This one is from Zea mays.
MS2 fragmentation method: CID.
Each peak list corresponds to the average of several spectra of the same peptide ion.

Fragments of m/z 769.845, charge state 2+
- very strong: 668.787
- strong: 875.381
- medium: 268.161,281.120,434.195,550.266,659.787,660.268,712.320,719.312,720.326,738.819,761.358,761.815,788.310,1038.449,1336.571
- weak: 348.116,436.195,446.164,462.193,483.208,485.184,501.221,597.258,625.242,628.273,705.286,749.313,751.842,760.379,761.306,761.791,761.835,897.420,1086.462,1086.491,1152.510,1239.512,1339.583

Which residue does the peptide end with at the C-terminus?
K, lysine.

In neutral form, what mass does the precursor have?
Evaluating 2 × (m/z − 1.00728) gives 1537.675 Da.

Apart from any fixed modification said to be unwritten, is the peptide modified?
Yes, it carries carbamidomethylation on C10.

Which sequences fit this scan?
TTPSNYYYIC[Carbamidomethyl]EK
How sure: 0.99

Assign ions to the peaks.
* 712.320 = y5
* 875.381 = y6
* 1038.449 = y7
* 1152.510 = y8
* 1239.512 = y9
* 1336.571 = y10
* 668.787 = y10 2+
* 719.312 = y11 2+
* 501.221 = b5
* 659.787 = y10-H2O 2+
* 660.268 = y10-NH3 2+
* 483.208 = b5-H2O
* 1086.462 = b9-NH3
* 761.306 = parent-NH3 2+
* 462.193 = int(PSNY)
* 788.310 = int(PSNYYY)
* 761.815 = parent-NH3 2+ isotope

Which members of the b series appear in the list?
b5.